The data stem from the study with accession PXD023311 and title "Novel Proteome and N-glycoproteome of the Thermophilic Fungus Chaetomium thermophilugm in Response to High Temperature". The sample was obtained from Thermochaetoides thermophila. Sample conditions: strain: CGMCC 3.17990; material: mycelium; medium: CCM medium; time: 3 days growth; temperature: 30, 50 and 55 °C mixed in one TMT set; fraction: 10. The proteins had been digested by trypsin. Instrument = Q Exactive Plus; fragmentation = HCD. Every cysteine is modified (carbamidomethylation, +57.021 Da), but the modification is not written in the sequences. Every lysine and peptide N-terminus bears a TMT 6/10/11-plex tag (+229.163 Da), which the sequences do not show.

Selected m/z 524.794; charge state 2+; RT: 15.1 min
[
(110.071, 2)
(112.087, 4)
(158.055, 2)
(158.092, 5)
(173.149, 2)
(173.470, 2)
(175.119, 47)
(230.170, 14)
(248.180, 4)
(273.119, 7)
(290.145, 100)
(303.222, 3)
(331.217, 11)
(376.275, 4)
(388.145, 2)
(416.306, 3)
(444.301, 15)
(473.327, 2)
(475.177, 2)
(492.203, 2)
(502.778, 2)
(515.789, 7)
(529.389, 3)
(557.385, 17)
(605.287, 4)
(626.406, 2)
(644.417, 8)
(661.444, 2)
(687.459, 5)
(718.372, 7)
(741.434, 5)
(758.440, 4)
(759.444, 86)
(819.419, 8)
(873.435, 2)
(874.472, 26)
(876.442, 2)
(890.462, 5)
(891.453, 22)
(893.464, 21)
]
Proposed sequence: TILSDDR (0.75); other (0.25)
Marked peaks: 112.087 R-NH3 immonium, 158.092 y1-NH3, 175.119 y1, 230.170 whole tag, 273.119 y2-NH3, 290.145 y2, 303.222 a1, 331.217 b1, 388.145 y3-NH3, 416.306 a2, 444.301 b2, 475.177 y4-NH3, 492.203 y4, 515.789 prec-H2O^2, 529.389 a3, 557.385 b3, 605.287 y5, 626.406 b4-H2O, 644.417 b4, 718.372 y6, 741.434 b5-H2O, 759.444 b5, 874.472 b6